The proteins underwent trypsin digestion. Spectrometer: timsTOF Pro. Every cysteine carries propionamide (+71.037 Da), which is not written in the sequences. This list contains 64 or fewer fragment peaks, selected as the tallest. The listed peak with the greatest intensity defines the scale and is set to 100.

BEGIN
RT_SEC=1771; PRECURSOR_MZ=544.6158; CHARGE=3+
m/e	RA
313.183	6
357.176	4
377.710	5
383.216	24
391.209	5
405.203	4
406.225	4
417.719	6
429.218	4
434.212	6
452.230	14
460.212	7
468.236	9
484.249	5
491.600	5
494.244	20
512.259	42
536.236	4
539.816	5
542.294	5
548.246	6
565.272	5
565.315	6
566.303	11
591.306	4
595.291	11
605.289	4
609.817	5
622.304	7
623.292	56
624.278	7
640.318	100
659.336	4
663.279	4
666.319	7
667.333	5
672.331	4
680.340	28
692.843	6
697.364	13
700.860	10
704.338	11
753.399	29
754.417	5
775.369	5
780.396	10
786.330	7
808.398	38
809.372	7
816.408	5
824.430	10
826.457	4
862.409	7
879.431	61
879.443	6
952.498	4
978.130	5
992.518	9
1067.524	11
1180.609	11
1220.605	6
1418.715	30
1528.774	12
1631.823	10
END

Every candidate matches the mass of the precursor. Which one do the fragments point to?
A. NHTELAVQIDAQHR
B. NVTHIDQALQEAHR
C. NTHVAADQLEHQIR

Option B. Matched fragment ions of the b and y series: 2 for A, 15 for B and 2 for C.

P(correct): 99%
Peak identities: internal IDQ (357.176), y3 (383.216), b4-18 (434.212), b4 (452.230), y8-17(2+) (468.236), y4-18 (494.244), y4 (512.259), b5 (565.315), y5-18 (622.304), y5-17 (623.292), y5 (640.318), y11(2+) (659.336), b6 (680.340), y12-18(2+) (700.860), y6 (753.399), a7 (780.396), b7 (808.398), b8-17 (862.409), b8 (879.431), y8 (952.498), b9 (992.518), y9 (1067.524), y10 (1180.609), y12 (1418.715), prec (1631.823)